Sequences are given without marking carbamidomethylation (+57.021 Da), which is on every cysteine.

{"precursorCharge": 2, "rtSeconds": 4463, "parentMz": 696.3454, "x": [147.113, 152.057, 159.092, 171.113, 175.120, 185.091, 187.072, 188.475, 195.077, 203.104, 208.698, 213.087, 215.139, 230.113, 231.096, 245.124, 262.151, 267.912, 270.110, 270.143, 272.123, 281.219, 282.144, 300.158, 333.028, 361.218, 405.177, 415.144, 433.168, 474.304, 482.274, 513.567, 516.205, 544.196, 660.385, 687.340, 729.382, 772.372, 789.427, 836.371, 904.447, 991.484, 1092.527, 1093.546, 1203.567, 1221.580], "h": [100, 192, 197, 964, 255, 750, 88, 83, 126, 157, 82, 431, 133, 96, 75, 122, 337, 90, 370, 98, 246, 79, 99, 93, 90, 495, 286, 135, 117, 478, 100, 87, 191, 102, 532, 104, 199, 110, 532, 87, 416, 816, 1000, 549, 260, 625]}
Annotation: 159.09 -> imm. W, 171.11 -> b2, 175.12 -> y1, 203.10 -> internal-ET-CO, 213.09 -> internal-ET-H2O, 231.10 -> internal-ET, 245.12 -> y2-NH3, 262.15 -> y2, 282.14 -> b3-H2O, 300.16 -> b3, 361.22 -> y3, 474.30 -> y4, 660.39 -> y5, 687.34 -> parent-H2O^2, 789.43 -> y6, 904.45 -> y7, 991.48 -> y8, 1092.53 -> y9, 1203.57 -> y10-H2O, 1221.58 -> y10
Candidate: GIETSDEWIVSR
Confidence: 99%
Theoretical neutral mass: 1390.6729 Da
Share of listed intensity explained: 64%
From protein: Beta-ketoacyl-[acyl-carrier-protein] synthase III (fabH, Q1LKL9)
Location: 56-67
Organism: Cupriavidus metallidurans
Measured neutral mass: 1390.676 Da

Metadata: The sample is from Cupriavidus metallidurans CH34. Sample conditions: medium: Tris-buffered mineral salt medium with sodium gluconate. Proteins were digested with trypsin. Tandem mass spectra were obtained on Orbitrap Exploris 480 by means of HCD fragmentation.